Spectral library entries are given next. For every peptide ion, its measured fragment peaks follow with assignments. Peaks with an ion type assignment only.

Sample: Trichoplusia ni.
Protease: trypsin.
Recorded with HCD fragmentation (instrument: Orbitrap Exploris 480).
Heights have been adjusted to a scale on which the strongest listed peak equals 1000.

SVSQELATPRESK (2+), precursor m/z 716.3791
788.43,"1000" y7
901.51,"809" y8
1030.55,"682" y9
159.11,"668" a2
616.34,"595" y5
1245.64,"444" y11
187.11,"422" b2
216.10,"401" SQ internal
623.33,"338" y11++
345.14,"311" SQE internal
1158.61,"152" y10
531.24,"126" b5
1012.54,"103" y9-H2O
129.10,"91" y1-H2O
770.42,"90" y7-H2O
274.14,"82" b3
513.23,"80" b5-H2O
707.37,"80" prec-H2O++
147.11,"77" y1
571.30,"77" y10-NH3++
570.80,"75" y10-H2O++
384.19,"73" b4-H2O
458.22,"72" SQEL internal
258.11,"71" QE internal
614.32,"65" y11-H2O++
234.14,"64" y2
1228.63,"59" y11-NH3
599.31,"53" y5-NH3
130.09,"51" y1-NH3
1227.63,"43" y11-H2O
402.20,"40" b4
198.09,"40" SQ-H2O internal
579.81,"40" y10++
Confidence: very strong